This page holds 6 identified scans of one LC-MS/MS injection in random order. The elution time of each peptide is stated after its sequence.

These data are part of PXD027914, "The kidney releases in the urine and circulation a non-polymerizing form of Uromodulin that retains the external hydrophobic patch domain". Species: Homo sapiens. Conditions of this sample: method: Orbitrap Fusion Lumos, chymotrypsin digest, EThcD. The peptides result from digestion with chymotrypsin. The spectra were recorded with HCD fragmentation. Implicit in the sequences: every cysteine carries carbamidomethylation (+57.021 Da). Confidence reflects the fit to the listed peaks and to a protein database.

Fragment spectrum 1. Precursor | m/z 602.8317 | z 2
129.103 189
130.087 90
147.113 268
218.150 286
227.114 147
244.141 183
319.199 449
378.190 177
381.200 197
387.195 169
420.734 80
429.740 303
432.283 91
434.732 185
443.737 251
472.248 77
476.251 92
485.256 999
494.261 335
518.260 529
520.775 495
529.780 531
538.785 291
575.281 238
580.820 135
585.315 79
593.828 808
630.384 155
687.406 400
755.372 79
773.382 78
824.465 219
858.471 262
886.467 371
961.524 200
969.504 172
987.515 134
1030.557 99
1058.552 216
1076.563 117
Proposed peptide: SRHHGPTITAK (confidence 0.99)
Fragment assignments:
b9-H2O++: 485.256
prec-H2O++: 593.828
b10++: 529.780
b4+: 518.260
b10-H2O++: 520.775
y3+: 319.199
y7+: 687.406
b8+: 886.467
b9++: 494.261
y2+: 218.150
y1+: 147.113
a8+: 858.471
b8++: 443.737
b5+: 575.281
y8+: 824.465
b10+: 1058.552
y9+: 961.524
b3+: 381.200
y1-H2O+: 129.103
b8-H2O++: 434.732
b2+: 244.141
b7-H2O++: 378.190
b9-H2O+: 969.504
b7++: 387.195
y6+: 630.384
b2-NH3+: 227.114
b9+: 987.515
a10+: 1030.557
y4+: 432.283
y1-NH3+: 130.087
b7-H2O+: 755.372
b7+: 773.382
RT (min): 1.3

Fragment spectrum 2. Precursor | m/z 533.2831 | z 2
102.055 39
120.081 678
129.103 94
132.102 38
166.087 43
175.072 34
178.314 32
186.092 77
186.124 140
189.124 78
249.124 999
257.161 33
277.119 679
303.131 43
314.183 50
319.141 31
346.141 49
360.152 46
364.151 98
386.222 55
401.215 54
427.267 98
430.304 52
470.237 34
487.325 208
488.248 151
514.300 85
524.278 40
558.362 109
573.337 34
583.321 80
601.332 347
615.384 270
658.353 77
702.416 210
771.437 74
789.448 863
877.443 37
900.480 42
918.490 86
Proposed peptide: FESSGAGKIGL (confidence 0.99)
Fragment assignments:
a2+: 249.124
y9+: 789.448
b2+: 277.119
immonium F: 120.081
y7+: 615.384
y8+: 702.416
y5+: 487.325
int(GK): 186.124
y6+: 558.362
b3+: 364.151
y10+: 918.490
y2+: 189.124
y9-H2O+: 771.437
y9-H2O++: 386.222
y4+: 430.304
int(GAGK): 314.183
b3-H2O+: 346.141
int(SSGA): 303.131
y10-H2O+: 900.480
prec-H2O++: 524.278
immonium E: 102.055
y1+: 132.102
b9+: 877.443
int(SS): 175.072
int(AGK): 257.161
RT (min): 40.4

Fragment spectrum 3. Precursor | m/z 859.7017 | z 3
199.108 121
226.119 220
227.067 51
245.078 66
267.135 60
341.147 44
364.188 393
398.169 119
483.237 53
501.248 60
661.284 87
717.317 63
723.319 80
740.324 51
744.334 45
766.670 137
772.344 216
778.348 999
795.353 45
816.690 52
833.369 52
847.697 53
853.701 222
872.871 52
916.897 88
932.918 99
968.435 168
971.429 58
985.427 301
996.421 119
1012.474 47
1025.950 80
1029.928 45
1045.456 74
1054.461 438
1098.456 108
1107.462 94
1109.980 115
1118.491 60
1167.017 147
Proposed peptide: EDPQGDAAQKTDTSHHDQDHPTF (confidence 0.99)
Fragment assignments:
y21+++: 778.348
y19++: 1054.461
y3+: 364.188
prec-H2O+++: 853.701
int(PQ): 226.119
y17++: 968.435
y21++: 1167.017
int(PT): 199.108
y8+: 996.421
int(DPQG): 398.169
y20-NH3++: 1109.980
b20-H2O++: 1098.456
y16++: 932.918
b20++: 1107.462
y11++: 661.284
y18++: 1025.950
y19-H2O++: 1045.456
b2+: 245.078
y20++: 1118.491
y2+: 267.135
y4+: 501.248
y4-H2O+: 483.237
y22+++: 816.690
y14++: 833.369
b2-H2O+: 227.067
y6+: 744.334
b19-H2O++: 1029.928
int(DPQ): 341.147
RT (min): 16.6

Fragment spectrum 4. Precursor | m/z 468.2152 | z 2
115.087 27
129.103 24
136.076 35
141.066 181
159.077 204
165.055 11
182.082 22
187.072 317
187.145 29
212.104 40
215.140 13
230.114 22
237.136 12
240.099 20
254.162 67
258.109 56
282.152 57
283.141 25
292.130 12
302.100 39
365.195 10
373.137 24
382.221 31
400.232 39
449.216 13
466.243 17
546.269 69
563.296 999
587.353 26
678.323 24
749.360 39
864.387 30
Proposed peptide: ADADPRQY (confidence 0.99)
Fragment assignments:
y4+: 563.296
b2+: 187.072
a2+: 159.077
y4-NH3+: 546.269
int(PR): 254.162
y4++: 282.152
b3+: 258.109
y6+: 749.360
int(DAD): 302.100
immonium Y: 136.076
int(PRQ): 382.221
y7+: 864.387
b4+: 373.137
y5+: 678.323
a3+: 230.114
y1+: 182.082
b3-H2O+: 240.099
y3+: 466.243
y3-NH3+: 449.216
y2-H2O+: 292.130
RT (min): 12.6

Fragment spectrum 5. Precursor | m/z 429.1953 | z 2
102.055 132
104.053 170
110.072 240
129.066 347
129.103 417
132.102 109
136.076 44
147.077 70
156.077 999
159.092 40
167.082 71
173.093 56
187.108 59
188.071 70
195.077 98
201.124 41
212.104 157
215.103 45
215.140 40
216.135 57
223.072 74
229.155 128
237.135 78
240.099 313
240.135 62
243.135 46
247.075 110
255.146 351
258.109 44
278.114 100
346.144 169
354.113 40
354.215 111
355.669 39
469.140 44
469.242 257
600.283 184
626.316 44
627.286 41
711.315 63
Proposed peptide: EQMDVVH (confidence 0.99)
Fragment assignments:
y1+: 156.077
y2+: 255.146
b2-H2O+: 240.099
y4+: 469.242
immonium H: 110.072
y5+: 600.283
immonium M: 104.053
int(MDV): 346.144
a1+: 102.055
y3+: 354.215
int(MD): 247.075
y2-H2O+: 237.135
y6-NH3+: 711.315
int(DV-CO): 187.108
int(DV): 215.103
b2+: 258.109
y6-H2O++: 355.669
RT (min): 14.4

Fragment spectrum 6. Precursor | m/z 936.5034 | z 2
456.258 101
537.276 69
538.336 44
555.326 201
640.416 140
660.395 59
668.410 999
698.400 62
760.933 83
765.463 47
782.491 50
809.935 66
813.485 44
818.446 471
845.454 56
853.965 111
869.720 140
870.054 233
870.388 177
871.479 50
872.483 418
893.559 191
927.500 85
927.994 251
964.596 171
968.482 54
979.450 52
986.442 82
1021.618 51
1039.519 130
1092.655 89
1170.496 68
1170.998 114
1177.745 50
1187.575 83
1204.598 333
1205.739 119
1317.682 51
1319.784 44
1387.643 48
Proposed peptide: RAVEVLPKAGALNSNDAF (confidence 0.99)
Fragment assignments:
b6+: 668.410
b16++: 818.446
y12+: 1204.598
prec-NH3++: 927.994
b5+: 555.326
b8+: 893.559
b9+: 964.596
a6+: 640.416
b12+: 1205.739
b17++: 853.965
b4+: 456.258
b11+: 1092.655
prec-H2O++: 927.500
b15++: 760.933
y12-NH3+: 1187.575
b16-NH3++: 809.935
b13++: 660.395
b17-NH3++: 845.454
y10+: 979.450
b10+: 1021.618
y13+: 1317.682
a12+: 1177.745
b7+: 765.463
b13+: 1319.784
int(PKAGAL): 538.336
RT (min): 67.1